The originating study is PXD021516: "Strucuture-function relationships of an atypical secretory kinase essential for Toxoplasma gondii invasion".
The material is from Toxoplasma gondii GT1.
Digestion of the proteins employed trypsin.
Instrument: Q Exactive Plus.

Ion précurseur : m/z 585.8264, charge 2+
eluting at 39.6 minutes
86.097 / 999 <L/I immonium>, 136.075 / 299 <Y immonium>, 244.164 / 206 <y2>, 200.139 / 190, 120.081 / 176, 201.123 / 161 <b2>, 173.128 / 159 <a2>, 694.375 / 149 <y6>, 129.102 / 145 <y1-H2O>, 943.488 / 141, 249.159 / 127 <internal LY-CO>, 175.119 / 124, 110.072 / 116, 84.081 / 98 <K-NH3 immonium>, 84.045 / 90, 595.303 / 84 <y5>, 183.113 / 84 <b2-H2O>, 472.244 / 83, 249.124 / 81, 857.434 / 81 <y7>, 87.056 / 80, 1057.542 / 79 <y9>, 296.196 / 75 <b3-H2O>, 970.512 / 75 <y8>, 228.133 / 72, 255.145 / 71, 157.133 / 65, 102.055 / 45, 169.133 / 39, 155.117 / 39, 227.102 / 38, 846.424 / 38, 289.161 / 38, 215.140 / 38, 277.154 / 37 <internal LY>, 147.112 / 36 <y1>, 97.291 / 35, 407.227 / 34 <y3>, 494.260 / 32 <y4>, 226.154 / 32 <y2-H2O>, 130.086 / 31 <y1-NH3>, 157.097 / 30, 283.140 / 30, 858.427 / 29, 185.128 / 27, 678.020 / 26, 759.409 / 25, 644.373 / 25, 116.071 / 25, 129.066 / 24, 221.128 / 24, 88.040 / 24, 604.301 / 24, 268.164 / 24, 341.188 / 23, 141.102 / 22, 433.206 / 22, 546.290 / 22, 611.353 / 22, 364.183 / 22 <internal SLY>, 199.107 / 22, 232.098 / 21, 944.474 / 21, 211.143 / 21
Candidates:
* ISLYVTSYPK: 99%
Modifications: none
Molecular formula: C56H87N11O16
Precursor error: +4.3 ppm
Bond coverage: 9 of 9
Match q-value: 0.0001
Observed mass: 1169.638 Da
Order taken from the database: none